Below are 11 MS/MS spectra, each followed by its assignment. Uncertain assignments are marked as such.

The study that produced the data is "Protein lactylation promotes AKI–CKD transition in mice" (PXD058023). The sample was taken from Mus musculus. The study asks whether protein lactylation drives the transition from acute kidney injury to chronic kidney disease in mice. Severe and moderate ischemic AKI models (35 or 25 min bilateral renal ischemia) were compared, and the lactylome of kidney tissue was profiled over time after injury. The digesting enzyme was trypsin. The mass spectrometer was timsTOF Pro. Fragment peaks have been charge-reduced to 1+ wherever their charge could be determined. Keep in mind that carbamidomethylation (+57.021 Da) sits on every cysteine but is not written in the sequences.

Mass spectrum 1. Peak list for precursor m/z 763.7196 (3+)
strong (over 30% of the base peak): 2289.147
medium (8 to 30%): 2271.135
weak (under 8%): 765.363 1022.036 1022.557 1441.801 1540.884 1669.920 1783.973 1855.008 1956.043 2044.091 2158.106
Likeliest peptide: MDSTANEVEAVK[hydroxyisobutyryl]VHSFPTLK
Probability correct: 0.35
Other contenders: another sequence or form (0.65)
Annotation: 1022.036 y18 2+, 1441.801 y12, 1540.884 y13, 1669.920 y14, 1783.973 y15, 1855.008 y16, 1956.043 y17, 2158.106 y19, 2289.147 prec

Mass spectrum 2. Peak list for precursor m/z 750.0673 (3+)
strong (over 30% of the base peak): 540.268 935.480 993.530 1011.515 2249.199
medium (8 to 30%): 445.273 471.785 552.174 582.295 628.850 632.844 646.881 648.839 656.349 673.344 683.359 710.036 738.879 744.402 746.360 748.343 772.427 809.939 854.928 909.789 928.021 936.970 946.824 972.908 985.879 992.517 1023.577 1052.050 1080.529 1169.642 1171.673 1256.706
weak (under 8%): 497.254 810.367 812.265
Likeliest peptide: VKPIWPIGMFSGYVDNPKK[Lactyl]
Probability correct: 0.35
Other contenders: VKPIWPIGMFSGYVDNPK[Lactyl]K (0.05); another sequence or form (0.60)
Too few site-determining ions to place the modification firmly.
Annotation, assuming the first: 540.268 y9 2+, 628.850 b11 2+, 648.839 b12-NH3 2+, 673.344 y5, 738.879 b13 2+, 744.402 prec-NH3 3+, 772.427 y6, 935.480 y7, 992.517 y8, 1169.642 b10, 1256.706 b11

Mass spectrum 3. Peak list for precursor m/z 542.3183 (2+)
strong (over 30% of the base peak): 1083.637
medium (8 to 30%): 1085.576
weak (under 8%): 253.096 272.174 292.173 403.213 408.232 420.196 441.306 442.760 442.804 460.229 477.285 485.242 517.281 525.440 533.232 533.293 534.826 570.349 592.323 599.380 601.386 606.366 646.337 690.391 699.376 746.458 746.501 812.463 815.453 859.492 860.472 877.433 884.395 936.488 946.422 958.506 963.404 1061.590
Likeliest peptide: ISHFK[hydroxyisobutyryl]IPR
Probability correct: 0.40
Other contenders: another sequence or form (0.60)
Annotation: 272.174 y2, 485.242 b4, 599.380 y4, 699.376 b5, 746.458 y5, 812.463 b6

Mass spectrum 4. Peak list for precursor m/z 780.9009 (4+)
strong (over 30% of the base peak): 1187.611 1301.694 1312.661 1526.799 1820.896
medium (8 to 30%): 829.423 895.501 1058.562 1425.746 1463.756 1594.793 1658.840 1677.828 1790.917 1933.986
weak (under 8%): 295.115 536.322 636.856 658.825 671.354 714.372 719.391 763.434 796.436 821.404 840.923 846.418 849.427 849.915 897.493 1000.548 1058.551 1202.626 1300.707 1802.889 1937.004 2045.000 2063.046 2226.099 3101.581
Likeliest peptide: VVIHSPYVYEIYMTLPSENK[hydroxyisobutyryl]HVYPR
Probability correct: 0.40
Other contenders: another sequence or form (0.60)
Annotation: 536.322 b5, 671.354 y5, 796.436 b7, 829.423 y13 2+, 895.501 b8, 1058.562 b9, 1187.611 b10, 1300.707 b11, 1312.661 y10, 1425.746 y11, 1463.756 b12, 1526.799 y12, 1594.793 b13, 1677.828 b14-H2O, 1790.917 b15-H2O, 1802.889 y14-H2O, 1820.896 y14, 1933.986 y15, 2045.000 y16-H2O, 2063.046 y16, 2226.099 y17

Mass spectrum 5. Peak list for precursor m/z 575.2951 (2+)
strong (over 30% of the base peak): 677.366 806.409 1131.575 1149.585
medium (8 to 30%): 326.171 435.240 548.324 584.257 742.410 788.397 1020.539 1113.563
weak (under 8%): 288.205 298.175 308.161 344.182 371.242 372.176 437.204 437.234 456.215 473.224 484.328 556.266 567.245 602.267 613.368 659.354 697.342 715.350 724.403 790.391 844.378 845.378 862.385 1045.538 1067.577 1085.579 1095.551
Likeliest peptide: EK[hydroxyisobutyryl]EELM[Oxidation]LR
Probability correct: 0.90
Formula: C48H84N12O18S | Intensity explained: 80% | Source protein: Ezrin (Ezr, P26040)
Annotation: 288.205 y2, 326.171 b2-H2O, 344.182 b2, 371.242 y3-CH4SO, 372.176 int(EEL), 435.240 y3, 473.224 b3, 484.328 y4-CH4SO, 548.324 y4, 584.257 b4-H2O, 602.267 b4, 613.368 y5-CH4SO, 659.354 y5-H2O, 677.366 y5, 697.342 b5-H2O, 715.350 b5, 742.410 y6-CH4SO, 788.397 y6-H2O, 806.409 y6, 844.378 b6-H2O, 862.385 b6, 1020.539 y7, 1149.585 prec

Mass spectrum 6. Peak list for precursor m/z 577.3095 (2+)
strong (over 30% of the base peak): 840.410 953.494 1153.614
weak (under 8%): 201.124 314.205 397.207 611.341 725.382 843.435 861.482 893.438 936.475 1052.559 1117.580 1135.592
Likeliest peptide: LSEVNK[hydroxyisobutyryl]YSK
Probability correct: 0.90
Formula: C51H84N12O18 | Intensity explained: 73% | Source protein: Cysteine--tRNA ligase, cytoplasmic (Cars1, Q9ER72)
Annotation: 201.124 b2, 397.207 y3, 611.341 y4, 725.382 y5, 936.475 y7-NH3, 953.494 y7, 1153.614 prec

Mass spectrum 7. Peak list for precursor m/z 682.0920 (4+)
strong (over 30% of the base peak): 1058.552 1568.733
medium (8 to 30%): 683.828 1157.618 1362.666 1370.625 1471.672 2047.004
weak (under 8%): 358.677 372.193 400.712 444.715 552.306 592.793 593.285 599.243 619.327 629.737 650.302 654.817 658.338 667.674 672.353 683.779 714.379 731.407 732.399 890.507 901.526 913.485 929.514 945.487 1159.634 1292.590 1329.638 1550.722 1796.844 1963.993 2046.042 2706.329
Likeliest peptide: LTHLSYK[hydroxyisobutyryl]EVPTADPTGVDRDDGPR
Probability correct: 0.40
Other contenders: another sequence or form (0.60)
Annotation: 552.306 b5, 592.793 y11 2+, 619.327 b10-NH3 2+, 650.302 y12 2+, 929.514 b7, 1058.552 b8, 1157.618 b9, 1370.625 y13, 1471.672 y14, 1550.722 y15-H2O, 1568.733 y15, 1796.844 y17

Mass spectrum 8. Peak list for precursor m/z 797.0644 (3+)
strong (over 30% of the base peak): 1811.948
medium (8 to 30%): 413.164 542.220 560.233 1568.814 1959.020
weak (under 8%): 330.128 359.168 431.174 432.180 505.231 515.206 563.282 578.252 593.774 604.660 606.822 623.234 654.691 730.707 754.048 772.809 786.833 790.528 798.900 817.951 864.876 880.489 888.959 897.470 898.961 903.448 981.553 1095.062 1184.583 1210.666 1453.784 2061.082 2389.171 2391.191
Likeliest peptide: EAETFPFNPFDLTK[hydroxyisobutyryl]VWPHK
Probability correct: 0.35
Other contenders: another sequence or form (0.65)
Annotation: 330.128 b3, 413.164 b4-H2O, 431.174 b4, 560.233 b5-H2O, 578.252 b5, 754.048 y18 3+, 880.489 y6, 897.470 y14-H2O 2+, 903.448 b15-NH3 2+, 981.553 y7, 1095.062 y17 2+, 1453.784 y11, 1811.948 y14, 1959.020 y15

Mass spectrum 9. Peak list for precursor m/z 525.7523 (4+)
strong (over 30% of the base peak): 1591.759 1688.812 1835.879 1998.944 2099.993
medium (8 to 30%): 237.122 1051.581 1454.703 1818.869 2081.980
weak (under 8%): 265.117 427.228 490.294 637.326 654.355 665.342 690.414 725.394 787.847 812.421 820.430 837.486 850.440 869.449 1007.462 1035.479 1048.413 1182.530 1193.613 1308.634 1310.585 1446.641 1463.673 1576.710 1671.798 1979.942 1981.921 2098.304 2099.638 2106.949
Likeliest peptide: TYFPHFDVSHGSAQVK[hydroxyisobutyryl]GH
Probability correct: 0.90
Formula: C96H134N26O28 | Intensity explained: 85%
Annotation: 237.122 a2, 265.117 b2, 427.228 y3, 637.326 y5-NH3, 654.355 y5, 725.394 y6, 787.847 b14 2+, 812.421 y7, 869.449 y8, 1007.462 b8, 1446.641 b13, 1454.703 y13, 1591.759 y14, 1671.798 y15-NH3, 1688.812 y15, 1818.869 y16-NH3, 1835.879 y16, 1981.921 y17-NH3, 1998.944 y17, 2099.993 prec

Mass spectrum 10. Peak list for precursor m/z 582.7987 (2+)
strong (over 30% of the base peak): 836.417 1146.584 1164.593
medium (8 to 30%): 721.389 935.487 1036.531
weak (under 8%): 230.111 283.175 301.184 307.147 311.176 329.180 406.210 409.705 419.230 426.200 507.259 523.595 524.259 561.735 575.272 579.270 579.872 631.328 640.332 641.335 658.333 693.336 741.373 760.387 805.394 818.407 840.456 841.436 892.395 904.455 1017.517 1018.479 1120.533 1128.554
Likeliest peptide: GATVDK[hydroxyisobutyryl]TVCK
Probability correct: 0.90
Formula: C48H85N13O18S | Intensity explained: 73% | Source protein: Pre-mRNA-processing-splicing factor 8 (Prpf8, Q99PV0)
Annotation: 230.111 b3, 301.184 a4, 307.147 y2, 311.176 b4-H2O, 329.180 b4, 406.210 y3, 409.705 y6-H2O 2+, 426.200 b5-H2O, 507.259 y4, 640.332 b6-H2O, 658.333 b6, 721.389 y5, 741.373 b7-H2O, 818.407 y6-H2O, 836.417 y6, 840.456 b8-H2O, 841.436 b8-NH3, 935.487 y7, 1018.479 b9, 1036.531 y8, 1164.593 prec

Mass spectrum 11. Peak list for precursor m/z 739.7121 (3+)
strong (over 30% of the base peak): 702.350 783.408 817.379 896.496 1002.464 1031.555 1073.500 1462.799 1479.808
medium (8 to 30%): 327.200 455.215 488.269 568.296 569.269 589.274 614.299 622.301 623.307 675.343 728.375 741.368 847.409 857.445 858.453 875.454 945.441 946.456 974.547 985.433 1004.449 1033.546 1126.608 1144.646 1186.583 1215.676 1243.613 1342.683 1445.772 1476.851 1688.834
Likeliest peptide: NQAK[hydroxyisobutyryl]FSLVGIAGQDLNEGNR
Probability correct: 0.55
Other contenders: another sequence or form (0.45)
Annotation: 589.274 y5, 622.301 y12 2+, 675.343 b5, 702.350 y6, 728.375 y14 2+, 817.379 y7, 857.445 b7-H2O, 858.453 b7-H2O isotope, 875.454 b7, 945.441 y8, 974.547 b8, 985.433 y9-NH3, 1002.464 y9, 1031.555 b9, 1073.500 y10, 1126.608 b10-H2O, 1144.646 b10, 1186.583 y11, 1215.676 b11, 1243.613 y12, 1342.683 y13